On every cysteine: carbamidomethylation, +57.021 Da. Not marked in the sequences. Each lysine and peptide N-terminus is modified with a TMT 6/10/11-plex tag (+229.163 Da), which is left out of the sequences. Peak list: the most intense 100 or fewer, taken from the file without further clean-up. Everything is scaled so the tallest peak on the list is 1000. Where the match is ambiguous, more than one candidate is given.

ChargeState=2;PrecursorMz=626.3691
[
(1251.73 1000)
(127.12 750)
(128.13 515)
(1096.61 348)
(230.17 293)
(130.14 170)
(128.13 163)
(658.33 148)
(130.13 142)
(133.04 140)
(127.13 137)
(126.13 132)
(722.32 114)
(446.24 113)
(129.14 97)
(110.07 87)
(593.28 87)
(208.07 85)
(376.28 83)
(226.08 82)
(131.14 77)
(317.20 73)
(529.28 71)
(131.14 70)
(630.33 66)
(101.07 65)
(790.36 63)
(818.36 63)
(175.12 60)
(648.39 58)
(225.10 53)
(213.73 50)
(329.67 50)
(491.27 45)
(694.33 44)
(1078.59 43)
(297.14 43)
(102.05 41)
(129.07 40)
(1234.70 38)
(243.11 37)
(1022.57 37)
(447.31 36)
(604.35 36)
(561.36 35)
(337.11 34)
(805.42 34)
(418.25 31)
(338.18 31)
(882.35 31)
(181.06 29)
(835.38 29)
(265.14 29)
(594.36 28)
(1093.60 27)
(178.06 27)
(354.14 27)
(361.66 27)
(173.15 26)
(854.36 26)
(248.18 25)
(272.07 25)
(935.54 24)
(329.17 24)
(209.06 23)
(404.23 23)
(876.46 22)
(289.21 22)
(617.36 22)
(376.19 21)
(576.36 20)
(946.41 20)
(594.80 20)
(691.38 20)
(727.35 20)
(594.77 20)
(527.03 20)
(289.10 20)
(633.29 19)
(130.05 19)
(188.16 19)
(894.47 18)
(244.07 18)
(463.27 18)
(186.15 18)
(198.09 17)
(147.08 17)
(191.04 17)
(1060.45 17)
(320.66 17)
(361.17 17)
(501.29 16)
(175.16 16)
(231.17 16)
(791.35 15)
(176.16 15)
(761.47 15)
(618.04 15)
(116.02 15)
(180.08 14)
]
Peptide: SSSLSNAK
Posterior probability: 90%
Competing matches: none found
PTMs: only the fixed ones
Chemical formula: C47[13C]8H96N12[15N]2O18
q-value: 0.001
Specificity: one end was not made by the enzyme
Order taken from the database: none
Explained peaks: 1251.73 p+, 127.12 tag reporter, 128.13 tag reporter, 230.17 whole tag, 130.14 tag reporter, 128.13 tag reporter, 130.13 tag reporter, 127.13 tag reporter, 126.13 tag reporter, 129.14 tag reporter, 376.28 y1+, 131.14 tag reporter, 317.20 b1+, 131.14 tag reporter, 648.39 y4+, 491.27 b3+, 447.31 y2+, 604.35 b4+, 561.36 y3+, 805.42 b6+, 935.54 y7+, 404.23 b2+, 876.46 b7+, 289.21 a1+, 617.36 p-H2O++, 576.36 a4+, 691.38 b5+, 463.27 a3+, 231.17 whole tag iso1, 761.47 y5+

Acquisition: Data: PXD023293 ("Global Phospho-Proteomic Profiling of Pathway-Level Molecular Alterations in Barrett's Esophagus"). Source organism: Homo sapiens. Sample conditions: material: esophageal biopsy; multiplexed: Barrett's esophagus, paired adjacent normal and non-Barrett's control biopsies. The digestion used trypsin. Measurements were performed with Q Exactive HF-X as the instrument. Processing: isotope clusters collapsed and converted to charge 1; other peaks left as measured.